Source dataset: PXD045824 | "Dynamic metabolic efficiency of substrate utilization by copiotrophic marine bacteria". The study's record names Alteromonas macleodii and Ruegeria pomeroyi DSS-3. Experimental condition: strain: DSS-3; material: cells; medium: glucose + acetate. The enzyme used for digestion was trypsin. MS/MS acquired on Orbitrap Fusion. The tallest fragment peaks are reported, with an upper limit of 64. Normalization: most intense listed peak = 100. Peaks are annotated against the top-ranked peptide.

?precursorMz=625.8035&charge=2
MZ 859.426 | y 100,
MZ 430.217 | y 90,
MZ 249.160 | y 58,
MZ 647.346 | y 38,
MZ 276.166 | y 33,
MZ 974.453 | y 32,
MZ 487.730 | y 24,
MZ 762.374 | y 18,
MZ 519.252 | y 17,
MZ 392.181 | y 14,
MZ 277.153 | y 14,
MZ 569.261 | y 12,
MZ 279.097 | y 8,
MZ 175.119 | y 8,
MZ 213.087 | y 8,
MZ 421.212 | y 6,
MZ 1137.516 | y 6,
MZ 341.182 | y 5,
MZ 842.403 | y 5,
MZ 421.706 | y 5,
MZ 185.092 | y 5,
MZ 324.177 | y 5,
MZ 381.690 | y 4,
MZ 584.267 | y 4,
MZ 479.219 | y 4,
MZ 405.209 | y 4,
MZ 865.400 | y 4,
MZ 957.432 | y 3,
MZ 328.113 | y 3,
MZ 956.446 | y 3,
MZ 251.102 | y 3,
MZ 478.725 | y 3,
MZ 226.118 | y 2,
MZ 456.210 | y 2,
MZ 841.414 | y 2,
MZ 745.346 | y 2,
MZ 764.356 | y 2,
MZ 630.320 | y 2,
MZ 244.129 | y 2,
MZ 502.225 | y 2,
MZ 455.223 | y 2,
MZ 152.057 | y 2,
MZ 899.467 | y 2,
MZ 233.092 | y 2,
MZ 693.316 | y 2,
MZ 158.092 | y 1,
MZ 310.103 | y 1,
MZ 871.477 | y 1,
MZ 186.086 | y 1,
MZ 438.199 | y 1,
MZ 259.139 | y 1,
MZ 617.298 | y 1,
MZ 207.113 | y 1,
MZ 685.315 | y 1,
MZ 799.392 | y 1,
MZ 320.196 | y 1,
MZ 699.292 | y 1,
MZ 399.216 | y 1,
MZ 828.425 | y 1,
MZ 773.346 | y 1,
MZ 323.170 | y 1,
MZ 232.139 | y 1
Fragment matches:
175.119  y1 +R
276.166  y2 +T
405.209  y3 +E
519.252  y4 +N
647.346  y5 +K
324.177  y5 2+
762.374  y6 +D
381.690  y6 2+
859.426  y7 +P
430.217  y7 2+
974.453  y8 +D
487.730  y8 2+
1137.516  y9 +Y
569.261  y9 2+
277.153  b2 +LY
392.181  b3 +D
158.092  y1-NH3
502.225  y4-NH3
630.320  y5-NH3
745.346  y6-NH3
841.414  y7-H2O
842.403  y7-NH3
421.212  y7-H2O 2+
421.706  y7-NH3 2+
956.446  y8-H2O
478.725  y8-H2O 2+
957.432  b8-H2O
479.219  b8-H2O 2+
249.160  a2
185.092  internal DP-CO
213.087  internal DP
244.129  internal DK
251.102  internal YD-CO
279.097  internal YD
328.113  internal DPD
341.182  internal PDK
455.223  internal PDKN
456.210  internal DPDK
584.267  internal PDKNE
685.315  internal PDKNET
First choice: LYDPDKNETR
P(correct): 99%
Not ruled out: none
Formula: C53H83N15O20
Error: -1.1 ppm
Bonds covered: 9 of 9
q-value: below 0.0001
Neutral mass: 1249.592 Da
Probably co-isolated: VRTASQGQAITASNDTTR/3 at m/z 626.32, with y6 693.316, y7 764.356, b8 828.425, y8 865.400, b9 899.467